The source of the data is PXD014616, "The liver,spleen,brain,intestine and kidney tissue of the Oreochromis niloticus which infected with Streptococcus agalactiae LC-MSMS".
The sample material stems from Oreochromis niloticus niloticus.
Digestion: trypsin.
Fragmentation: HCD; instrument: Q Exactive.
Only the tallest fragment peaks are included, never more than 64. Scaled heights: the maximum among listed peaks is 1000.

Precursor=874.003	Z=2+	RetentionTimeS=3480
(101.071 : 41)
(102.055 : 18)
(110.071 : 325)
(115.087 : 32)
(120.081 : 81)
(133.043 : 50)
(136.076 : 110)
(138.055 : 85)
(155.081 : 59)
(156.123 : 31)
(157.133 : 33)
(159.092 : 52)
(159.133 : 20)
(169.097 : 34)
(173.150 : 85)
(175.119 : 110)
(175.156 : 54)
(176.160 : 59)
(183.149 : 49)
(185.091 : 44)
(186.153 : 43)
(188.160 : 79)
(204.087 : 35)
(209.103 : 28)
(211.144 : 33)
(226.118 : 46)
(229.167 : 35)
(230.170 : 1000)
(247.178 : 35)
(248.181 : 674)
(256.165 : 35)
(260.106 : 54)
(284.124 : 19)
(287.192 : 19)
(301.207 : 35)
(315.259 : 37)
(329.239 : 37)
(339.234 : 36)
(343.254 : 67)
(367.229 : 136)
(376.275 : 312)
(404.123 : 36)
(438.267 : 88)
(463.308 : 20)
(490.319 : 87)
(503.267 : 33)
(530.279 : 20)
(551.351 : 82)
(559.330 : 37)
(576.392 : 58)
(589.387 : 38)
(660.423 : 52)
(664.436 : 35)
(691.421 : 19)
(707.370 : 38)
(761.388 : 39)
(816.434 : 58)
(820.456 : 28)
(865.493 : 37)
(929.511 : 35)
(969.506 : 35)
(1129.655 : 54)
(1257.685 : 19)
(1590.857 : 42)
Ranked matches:
  (+229.16)-LSEEQLSAAVNK(+229.16) - 99%
Modified residues: a TMT 6/10/11-plex tag on the N-terminus and a TMT 6/10/11-plex tag on K12 | Monoisotopic mass: 1745.9929 Da | Explained intensity: 36% | Bonds covered: 8 of 11 | Neutral mass: 1745.991 Da
Matched peaks:
ion	m/z
immonium Q	101.071
immonium E	102.055
tag ion	230.170
a1	315.259
b1	343.254
y1	376.275
y2	490.319
b3	559.330
y3	589.387
y4	660.423
b5	816.434
prec-NH3^2	865.493
b6	929.511
b10	1257.685
Likely also present: (+229.16)-HALIIYDDLSK(+229.16) (2+, m/z 873.51): b2 438.267, y2 463.308, b3 551.351, y3 576.392, b4 664.436, y4 691.421, y6 969.506